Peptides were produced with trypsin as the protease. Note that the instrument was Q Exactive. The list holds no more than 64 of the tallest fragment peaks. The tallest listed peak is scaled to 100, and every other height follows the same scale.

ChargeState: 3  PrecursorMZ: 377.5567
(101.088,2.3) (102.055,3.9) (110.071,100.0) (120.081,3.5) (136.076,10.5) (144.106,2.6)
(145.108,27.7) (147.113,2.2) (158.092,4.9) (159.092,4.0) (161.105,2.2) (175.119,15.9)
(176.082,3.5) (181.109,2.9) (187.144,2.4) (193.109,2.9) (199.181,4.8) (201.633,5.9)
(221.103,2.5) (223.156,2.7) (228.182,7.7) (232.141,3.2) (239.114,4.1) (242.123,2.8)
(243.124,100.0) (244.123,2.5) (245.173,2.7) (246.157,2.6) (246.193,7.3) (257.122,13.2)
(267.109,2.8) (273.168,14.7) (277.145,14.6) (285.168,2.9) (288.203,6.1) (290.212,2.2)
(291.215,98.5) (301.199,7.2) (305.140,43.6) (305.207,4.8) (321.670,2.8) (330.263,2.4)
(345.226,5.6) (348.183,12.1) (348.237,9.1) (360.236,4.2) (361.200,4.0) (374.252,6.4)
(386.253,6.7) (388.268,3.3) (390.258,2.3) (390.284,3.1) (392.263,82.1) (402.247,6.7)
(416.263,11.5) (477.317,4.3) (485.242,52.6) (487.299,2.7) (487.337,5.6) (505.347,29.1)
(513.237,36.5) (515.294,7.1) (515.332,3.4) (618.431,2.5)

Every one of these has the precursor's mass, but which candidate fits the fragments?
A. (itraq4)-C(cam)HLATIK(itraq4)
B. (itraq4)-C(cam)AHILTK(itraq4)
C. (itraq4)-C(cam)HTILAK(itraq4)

B.

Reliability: 90%
Labelled peaks: 110.071 is immonium H, 291.215 is y(1), 392.263 is y(2), 485.242 is a(3), 305.140 is b(1), 513.237 is b(3), 505.347 is y(3), 145.108 is tag ion, 277.145 is a(1), 257.122 is b(3)++, 348.183 is a(2), 374.252 is y(2)-H2O, 487.337 is y(3)-H2O, 361.200 is b(5)-H2O++, 618.431 is y(4)